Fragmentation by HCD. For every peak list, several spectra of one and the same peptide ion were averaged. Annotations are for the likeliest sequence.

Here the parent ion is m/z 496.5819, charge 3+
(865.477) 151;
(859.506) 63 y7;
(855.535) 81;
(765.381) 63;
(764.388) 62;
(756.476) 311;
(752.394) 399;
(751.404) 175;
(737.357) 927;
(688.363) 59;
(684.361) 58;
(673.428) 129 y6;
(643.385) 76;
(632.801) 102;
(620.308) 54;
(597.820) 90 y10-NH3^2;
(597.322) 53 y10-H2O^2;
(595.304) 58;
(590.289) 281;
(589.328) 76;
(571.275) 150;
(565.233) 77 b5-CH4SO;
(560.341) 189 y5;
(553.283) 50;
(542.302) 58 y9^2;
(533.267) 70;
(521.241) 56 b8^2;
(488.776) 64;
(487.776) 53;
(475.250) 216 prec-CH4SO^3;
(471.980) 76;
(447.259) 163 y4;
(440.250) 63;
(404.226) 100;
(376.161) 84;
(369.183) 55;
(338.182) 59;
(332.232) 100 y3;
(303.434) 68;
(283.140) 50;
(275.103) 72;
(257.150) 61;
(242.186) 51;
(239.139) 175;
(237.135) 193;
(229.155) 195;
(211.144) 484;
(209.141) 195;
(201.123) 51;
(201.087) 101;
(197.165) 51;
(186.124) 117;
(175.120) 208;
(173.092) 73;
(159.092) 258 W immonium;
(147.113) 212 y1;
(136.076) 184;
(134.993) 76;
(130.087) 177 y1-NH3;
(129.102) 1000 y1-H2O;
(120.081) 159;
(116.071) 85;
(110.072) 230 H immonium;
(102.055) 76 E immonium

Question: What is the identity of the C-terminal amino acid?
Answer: Lysine, written K.

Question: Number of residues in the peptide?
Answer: Peptide length = 12 residues.

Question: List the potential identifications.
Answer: M[+15.9949]EQSHWLLDGKK
Reliability: 99%
Could also be: none in contention